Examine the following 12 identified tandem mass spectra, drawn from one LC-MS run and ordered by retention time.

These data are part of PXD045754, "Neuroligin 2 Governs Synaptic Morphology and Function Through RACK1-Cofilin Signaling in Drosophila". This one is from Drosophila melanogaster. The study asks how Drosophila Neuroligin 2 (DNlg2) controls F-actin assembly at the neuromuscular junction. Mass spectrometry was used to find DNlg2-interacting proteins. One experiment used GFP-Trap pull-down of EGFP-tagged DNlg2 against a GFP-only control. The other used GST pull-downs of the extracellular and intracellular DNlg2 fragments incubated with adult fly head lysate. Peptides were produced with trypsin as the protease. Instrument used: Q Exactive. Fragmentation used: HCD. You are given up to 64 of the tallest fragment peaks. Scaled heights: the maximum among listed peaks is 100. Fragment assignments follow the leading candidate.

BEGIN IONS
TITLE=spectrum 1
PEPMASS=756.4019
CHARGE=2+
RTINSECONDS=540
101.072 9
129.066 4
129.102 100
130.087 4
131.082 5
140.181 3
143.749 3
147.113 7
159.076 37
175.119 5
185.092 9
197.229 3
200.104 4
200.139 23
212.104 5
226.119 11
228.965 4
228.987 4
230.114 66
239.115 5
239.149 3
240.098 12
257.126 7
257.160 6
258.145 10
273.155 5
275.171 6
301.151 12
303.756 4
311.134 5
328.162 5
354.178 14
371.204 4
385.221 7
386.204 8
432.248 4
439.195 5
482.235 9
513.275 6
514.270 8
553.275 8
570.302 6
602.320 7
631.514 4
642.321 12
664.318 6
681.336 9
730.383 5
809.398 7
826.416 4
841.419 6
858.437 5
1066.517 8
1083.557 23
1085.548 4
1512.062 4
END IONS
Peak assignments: 147.113 (y1), 275.171 (y2), 602.320 (y5), 730.383 (y6), 858.437 (y7), 1083.557 (y9), 159.076 (b2), 230.114 (b3), 301.151 (b4), 129.102 (y1-H2O), 130.087 (y1-NH3), 257.160 (y2-H2O), 258.145 (y2-NH3), 385.221 (y3-H2O), 386.204 (y3-NH3), 513.275 (y4-H2O), 841.419 (y7-NH3), 1066.517 (y9-NH3), 212.104 (b3-H2O), 131.082 (a2), 273.155 (a4), 200.104 (internal GAA), 328.162 (internal QQA), 354.178 (internal PQQ), 482.235 (internal PQQQ), 553.275 (internal PQQQA), 681.336 (internal PQQQAQ), 101.072 (Imm-Q)
Proposed sequence: TGAAKPQQQAQQQK
Conf.: secure

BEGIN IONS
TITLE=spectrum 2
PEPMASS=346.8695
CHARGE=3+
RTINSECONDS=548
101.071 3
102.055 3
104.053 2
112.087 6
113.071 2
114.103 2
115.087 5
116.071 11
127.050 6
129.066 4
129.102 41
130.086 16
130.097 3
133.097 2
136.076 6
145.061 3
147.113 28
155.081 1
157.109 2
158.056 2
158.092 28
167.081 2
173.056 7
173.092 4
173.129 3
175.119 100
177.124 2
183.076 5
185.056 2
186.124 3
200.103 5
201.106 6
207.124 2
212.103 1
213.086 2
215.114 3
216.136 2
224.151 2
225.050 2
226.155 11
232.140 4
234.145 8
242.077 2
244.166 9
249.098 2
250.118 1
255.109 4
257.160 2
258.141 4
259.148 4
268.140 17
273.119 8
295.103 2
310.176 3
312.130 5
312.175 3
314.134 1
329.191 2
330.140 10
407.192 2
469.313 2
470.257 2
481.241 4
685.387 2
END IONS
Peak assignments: 147.113 (y1), 244.166 (y2), 469.313 (y4), 685.387 (y6), 129.066 (b2), 257.160 (b3), 129.102 (y1-H2O), 130.086 (y1-NH3), 226.155 (y2-H2O), 101.071 (a2), 102.055 (Imm-E)
Proposed sequence: AGKPSEPKPK
Conf.: probable

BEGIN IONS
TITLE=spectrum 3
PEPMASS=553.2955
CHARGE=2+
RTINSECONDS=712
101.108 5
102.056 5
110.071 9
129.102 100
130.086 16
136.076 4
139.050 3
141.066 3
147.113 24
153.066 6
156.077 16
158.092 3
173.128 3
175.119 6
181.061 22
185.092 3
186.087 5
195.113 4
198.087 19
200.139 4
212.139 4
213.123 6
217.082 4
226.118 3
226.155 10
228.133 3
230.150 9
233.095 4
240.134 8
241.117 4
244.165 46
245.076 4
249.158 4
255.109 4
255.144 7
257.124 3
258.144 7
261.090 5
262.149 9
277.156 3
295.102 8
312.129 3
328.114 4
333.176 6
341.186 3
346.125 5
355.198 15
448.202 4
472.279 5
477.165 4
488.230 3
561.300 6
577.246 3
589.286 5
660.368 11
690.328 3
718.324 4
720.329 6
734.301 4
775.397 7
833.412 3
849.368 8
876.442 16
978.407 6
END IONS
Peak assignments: 175.119 (y1), 561.300 (y5), 660.368 (y6), 775.397 (y7), 876.442 (y8), 230.150 (b2), 158.092 (y1-NH3), 255.144 (y2-NH3), 212.139 (b2-H2O), 213.123 (b2-NH3), 101.108 (Imm-K)
Proposed sequence: TKTDVTTSPR
Conf.: probable

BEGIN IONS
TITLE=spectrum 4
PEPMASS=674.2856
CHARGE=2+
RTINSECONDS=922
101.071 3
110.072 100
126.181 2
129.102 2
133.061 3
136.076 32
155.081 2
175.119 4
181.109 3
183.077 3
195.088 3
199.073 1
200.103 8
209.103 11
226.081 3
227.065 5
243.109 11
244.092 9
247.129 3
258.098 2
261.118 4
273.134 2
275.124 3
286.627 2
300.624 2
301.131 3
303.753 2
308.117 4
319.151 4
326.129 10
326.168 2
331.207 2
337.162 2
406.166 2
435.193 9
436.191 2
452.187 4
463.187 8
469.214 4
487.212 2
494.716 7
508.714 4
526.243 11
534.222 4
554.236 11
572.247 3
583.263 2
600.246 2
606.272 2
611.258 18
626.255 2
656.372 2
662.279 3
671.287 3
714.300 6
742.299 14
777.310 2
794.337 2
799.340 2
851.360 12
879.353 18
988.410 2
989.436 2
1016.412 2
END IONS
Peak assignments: 133.061 (y1), 261.118 (y2), 469.214 (y4), 606.272 (y5), 794.337 (y7), 183.077 (b2), 554.236 (b5), 611.258 (b6), 742.299 (b7), 879.353 (b8), 1016.412 (b9), 508.714 (b9++), 243.109 (y2-H2O), 244.092 (y2-NH3), 452.187 (y4-NH3), 777.310 (y7-NH3), 155.081 (a2), 526.243 (a5), 583.263 (a6), 714.300 (a7), 851.360 (a8), 181.109 (internal HA-CO), 195.088 (internal HG), 200.103 (internal AQ), 209.103 (internal HA), 247.129 (internal HH-CO), 273.134 (internal YH-CO), 275.124 (internal HH), 301.131 (internal YH), 326.129 (internal HGM), 337.162 (internal HAQ), 406.166 (internal MHH), 463.187 (internal HGMH), 101.071 (Imm-Q), 110.072 (Imm-H), 136.076 (Imm-Y)
Proposed sequence: (-17.03)-QAAYHGMHHAQN
Conf.: secure

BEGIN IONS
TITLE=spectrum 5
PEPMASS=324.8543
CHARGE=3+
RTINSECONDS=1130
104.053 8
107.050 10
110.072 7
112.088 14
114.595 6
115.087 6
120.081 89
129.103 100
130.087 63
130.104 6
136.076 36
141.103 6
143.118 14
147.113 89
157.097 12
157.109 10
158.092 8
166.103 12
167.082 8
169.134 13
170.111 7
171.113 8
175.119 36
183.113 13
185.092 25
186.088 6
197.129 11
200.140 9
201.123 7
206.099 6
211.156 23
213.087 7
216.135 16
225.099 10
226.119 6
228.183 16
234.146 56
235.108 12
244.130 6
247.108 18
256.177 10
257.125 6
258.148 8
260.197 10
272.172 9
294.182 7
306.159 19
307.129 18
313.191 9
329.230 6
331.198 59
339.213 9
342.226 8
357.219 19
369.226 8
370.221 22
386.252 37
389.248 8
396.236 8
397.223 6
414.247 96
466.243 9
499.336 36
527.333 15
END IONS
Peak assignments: 147.113 (y1), 234.146 (y2), 331.198 (y3), 166.103 (y3++), 256.177 (b2), 414.247 (b4), 527.333 (b5), 129.103 (y1-H2O), 130.087 (y1-NH3), 216.135 (y2-H2O), 313.191 (y3-H2O), 157.097 (y3-H2O++), 339.213 (b3-H2O), 170.111 (b3-H2O++), 396.236 (b4-H2O), 397.223 (b4-NH3), 228.183 (a2), 329.230 (a3), 386.252 (a4), 499.336 (a5), 143.118 (internal GL-CO), 167.082 (internal PS-H2O), 171.113 (internal GL), 183.113 (internal VT-H2O), 185.092 (internal PS), 201.123 (internal VT), 213.087 (internal DP), 258.148 (internal VTG), 112.088 (Imm-R-NH3), 130.104 (y1-H2O iso1)
Proposed sequence: RVTGLDPSK
Conf.: secure

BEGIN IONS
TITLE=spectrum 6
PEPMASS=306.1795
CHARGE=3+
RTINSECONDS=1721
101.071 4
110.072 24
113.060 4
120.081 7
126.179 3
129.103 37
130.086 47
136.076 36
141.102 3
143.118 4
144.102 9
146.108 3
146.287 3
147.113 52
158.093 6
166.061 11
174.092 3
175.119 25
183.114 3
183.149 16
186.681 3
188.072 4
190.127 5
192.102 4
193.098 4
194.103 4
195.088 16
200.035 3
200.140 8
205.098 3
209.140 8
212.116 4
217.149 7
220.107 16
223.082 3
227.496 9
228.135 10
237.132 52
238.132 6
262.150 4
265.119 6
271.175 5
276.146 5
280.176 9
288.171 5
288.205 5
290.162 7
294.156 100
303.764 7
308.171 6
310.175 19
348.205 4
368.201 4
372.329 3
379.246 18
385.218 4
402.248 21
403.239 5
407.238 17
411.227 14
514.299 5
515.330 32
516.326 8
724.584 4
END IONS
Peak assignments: 147.113 (y1), 310.175 (y2), 411.227 (y3), 237.132 (b2), 294.156 (b3), 407.238 (b4), 129.103 (y1-H2O), 130.086 (y1-NH3), 276.146 (b3-H2O), 209.140 (a2), 379.246 (a4), 195.088 (internal HG), 265.119 (internal TY), 308.171 (internal HGI), 110.072 (Imm-H), 136.076 (Imm-Y)
Proposed sequence: VHGIVTYK
Conf.: secure

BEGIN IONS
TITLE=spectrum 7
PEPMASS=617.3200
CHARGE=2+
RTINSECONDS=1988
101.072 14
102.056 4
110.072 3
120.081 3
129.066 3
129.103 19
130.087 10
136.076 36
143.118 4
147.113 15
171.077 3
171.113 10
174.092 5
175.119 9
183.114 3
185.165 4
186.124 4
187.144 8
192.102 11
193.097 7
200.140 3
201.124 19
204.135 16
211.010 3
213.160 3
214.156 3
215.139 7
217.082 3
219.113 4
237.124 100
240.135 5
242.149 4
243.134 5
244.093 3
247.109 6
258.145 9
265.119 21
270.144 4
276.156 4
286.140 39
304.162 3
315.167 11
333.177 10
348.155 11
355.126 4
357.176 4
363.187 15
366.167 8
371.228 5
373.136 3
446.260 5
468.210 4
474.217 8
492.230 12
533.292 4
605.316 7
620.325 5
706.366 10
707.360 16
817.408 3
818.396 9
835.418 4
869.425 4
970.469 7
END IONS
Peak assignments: 147.113 (y1), 204.135 (y2), 333.177 (y3), 446.260 (y4), 533.292 (y5), 620.325 (y6), 707.360 (y7), 835.418 (y8), 171.113 (b2), 286.140 (b3), 129.103 (y1-H2O), 130.087 (y1-NH3), 186.124 (y2-H2O), 315.167 (y3-H2O), 817.408 (y8-H2O), 818.396 (y8-NH3), 143.118 (a2), 258.145 (a3), 357.176 (internal DIQ), 101.072 (Imm-Q), 102.056 (Imm-E)
Proposed sequence: LGDIQSSSLEGK
Conf.: secure

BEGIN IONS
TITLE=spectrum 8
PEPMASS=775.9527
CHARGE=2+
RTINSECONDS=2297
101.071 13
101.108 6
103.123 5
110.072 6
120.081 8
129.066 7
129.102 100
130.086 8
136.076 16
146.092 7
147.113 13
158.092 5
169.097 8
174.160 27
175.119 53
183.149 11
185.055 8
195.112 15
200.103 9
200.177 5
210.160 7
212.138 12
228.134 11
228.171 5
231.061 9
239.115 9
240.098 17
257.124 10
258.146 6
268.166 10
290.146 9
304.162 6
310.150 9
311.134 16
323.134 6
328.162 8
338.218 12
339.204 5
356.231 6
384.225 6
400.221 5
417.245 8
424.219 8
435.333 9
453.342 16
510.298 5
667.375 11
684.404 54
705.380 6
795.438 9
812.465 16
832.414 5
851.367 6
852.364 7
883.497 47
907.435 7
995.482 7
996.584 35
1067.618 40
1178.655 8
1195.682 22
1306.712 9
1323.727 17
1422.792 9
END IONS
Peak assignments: 175.119 (y1), 304.162 (y2), 417.245 (y3), 684.404 (y6), 812.465 (y7), 883.497 (y8), 996.584 (y9), 1067.618 (y10), 1195.682 (y11), 1323.727 (y12), 1422.792 (y13), 228.171 (b2), 356.231 (b3), 158.092 (y1-NH3), 400.221 (y3-NH3), 667.375 (y6-NH3), 795.438 (y7-NH3), 1178.655 (y11-NH3), 1306.712 (y12-NH3), 210.160 (b2-H2O), 338.218 (b3-H2O), 339.204 (b3-NH3), 101.108 (a1), 200.177 (a2), 169.097 (internal PA), 200.103 (internal QA), 228.134 (internal VQ), 257.124 (internal QQ), 268.166 (internal PAV), 328.162 (internal QQA), 384.225 (internal QALA), 101.071 (Imm-Q)
Proposed sequence: KVQQALAQPAVLER
Conf.: secure

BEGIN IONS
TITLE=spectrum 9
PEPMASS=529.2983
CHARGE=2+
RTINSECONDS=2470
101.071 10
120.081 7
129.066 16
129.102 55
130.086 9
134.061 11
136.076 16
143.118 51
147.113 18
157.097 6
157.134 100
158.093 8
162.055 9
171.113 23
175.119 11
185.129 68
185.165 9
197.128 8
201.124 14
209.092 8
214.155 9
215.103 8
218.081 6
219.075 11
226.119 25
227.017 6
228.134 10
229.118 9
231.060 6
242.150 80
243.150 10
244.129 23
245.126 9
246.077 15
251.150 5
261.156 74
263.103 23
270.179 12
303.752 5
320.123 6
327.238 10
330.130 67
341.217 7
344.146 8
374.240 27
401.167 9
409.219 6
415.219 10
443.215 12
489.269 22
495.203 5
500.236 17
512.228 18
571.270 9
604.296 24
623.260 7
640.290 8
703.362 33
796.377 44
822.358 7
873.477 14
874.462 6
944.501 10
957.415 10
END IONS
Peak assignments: 147.113 (y1), 261.156 (y2), 374.240 (y3), 489.269 (y4), 604.296 (y5), 703.362 (y6), 944.501 (y9), 185.129 (b2), 242.150 (b3), 129.102 (y1-H2O), 130.086 (y1-NH3), 244.129 (y2-NH3), 157.134 (a2), 214.155 (a3), 101.071 (internal AG-CO), 129.066 (internal AG), 143.118 (internal GI-CO), 171.113 (internal GI), 201.124 (internal DI-CO), 215.103 (internal VD), 228.134 (internal IN), 229.118 (internal DI), 231.060 (internal DD), 330.130 (internal VDD), 341.217 (internal AGIV), 344.146 (internal DDI), 443.215 (internal IVDD)
Proposed sequence: IAGIVDDINK
Conf.: secure

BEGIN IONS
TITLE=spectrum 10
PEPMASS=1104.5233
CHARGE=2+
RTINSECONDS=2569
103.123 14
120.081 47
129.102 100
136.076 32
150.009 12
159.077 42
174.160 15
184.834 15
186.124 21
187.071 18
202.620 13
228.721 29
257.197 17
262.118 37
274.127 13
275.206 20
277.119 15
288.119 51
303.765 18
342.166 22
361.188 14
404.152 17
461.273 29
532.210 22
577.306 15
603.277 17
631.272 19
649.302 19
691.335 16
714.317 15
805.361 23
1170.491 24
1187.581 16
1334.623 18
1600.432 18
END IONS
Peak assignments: 275.206 (y2), 461.273 (y4), 691.335 (y6), 805.361 (y7), 159.077 (b2), 288.119 (b3), 129.102 (y1-H2O), 257.197 (y2-H2O), 532.210 (b5-NH3), 631.272 (b6-NH3), 361.188 (internal FNV), 120.081 (Imm-F)
Proposed sequence: TGEFNVVQAETNINDDGEKK
Conf.: probable

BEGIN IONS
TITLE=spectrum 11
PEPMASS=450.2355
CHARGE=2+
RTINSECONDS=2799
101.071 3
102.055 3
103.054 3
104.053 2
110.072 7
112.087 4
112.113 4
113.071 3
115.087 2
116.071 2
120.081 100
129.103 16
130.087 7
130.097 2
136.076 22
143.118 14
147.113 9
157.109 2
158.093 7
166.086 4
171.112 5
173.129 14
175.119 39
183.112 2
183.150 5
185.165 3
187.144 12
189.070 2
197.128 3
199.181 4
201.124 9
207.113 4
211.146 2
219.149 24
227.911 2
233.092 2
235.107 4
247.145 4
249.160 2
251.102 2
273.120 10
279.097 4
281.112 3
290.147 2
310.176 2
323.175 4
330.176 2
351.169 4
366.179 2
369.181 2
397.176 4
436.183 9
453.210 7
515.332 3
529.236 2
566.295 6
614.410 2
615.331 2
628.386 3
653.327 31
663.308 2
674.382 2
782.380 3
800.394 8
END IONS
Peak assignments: 175.119 (y1), 290.147 (y2), 453.210 (y3), 566.295 (y4), 653.327 (y5), 800.394 (y6), 247.145 (b2), 157.109 (y1-H2O), 158.093 (y1-NH3), 273.120 (y2-NH3), 436.183 (y3-NH3), 782.380 (y6-H2O), 219.149 (a2), 173.129 (internal SL-CO), 183.112 (internal SL-H2O), 201.124 (internal SL), 207.113 (internal FS-CO), 235.107 (internal FS), 251.102 (internal YD-CO), 279.097 (internal YD), 112.087 (Imm-R-NH3), 120.081 (Imm-F), 136.076 (Imm-Y)
Proposed sequence: VFSLYDR
Conf.: secure

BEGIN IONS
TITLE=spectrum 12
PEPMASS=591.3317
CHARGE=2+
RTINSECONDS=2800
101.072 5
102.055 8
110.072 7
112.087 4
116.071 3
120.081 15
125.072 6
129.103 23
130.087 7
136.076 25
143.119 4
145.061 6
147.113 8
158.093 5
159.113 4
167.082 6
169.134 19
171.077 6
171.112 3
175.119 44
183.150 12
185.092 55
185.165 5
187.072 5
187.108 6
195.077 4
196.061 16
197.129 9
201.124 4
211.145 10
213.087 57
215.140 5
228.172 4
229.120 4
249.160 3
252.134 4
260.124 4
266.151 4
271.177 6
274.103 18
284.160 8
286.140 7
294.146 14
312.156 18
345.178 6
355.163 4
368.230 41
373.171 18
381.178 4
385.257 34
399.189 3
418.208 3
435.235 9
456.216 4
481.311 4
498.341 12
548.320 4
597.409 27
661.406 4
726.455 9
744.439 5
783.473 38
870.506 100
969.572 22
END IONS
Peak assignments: 175.119 (y1), 385.257 (y3), 498.341 (y4), 597.409 (y5), 726.455 (y6), 783.473 (y7), 870.506 (y8), 969.572 (y9), 213.087 (b2), 312.156 (b3), 399.189 (b4), 158.093 (y1-NH3), 271.177 (y2-NH3), 368.230 (y3-NH3), 481.311 (y4-NH3), 195.077 (b2-H2O), 294.146 (b3-H2O), 381.178 (b4-H2O), 185.092 (a2), 284.160 (a3), 145.061 (internal SG), 159.113 (internal VS-CO), 169.134 (internal PV-CO), 183.150 (internal IP-CO), 187.072 (internal GE), 187.108 (internal VS), 197.129 (internal PV), 201.124 (internal EV-CO), 211.145 (internal IP), 229.120 (internal EV), 274.103 (internal SGE), 286.140 (internal GEV), 373.171 (internal VSGE), 102.055 (Imm-E), 112.087 (Imm-R-NH3)
Proposed sequence: DPVSGEVIPLR
Conf.: secure